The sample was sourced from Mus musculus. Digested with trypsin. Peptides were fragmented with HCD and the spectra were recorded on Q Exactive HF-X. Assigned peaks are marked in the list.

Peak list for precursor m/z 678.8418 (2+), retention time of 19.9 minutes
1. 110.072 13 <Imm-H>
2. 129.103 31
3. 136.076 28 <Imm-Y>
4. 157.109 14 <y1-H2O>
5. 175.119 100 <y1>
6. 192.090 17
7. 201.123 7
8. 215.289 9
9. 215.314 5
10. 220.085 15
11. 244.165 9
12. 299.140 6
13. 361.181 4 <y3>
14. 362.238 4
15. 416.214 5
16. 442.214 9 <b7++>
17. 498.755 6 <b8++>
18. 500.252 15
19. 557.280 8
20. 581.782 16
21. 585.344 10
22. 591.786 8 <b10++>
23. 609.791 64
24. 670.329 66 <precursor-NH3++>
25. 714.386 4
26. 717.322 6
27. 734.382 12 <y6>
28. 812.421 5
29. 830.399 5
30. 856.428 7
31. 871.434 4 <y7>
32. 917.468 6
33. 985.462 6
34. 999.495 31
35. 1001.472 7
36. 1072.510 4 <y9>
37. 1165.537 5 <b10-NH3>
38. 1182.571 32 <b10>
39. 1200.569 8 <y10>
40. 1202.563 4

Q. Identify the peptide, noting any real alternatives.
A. RQNSHPYLADR, confident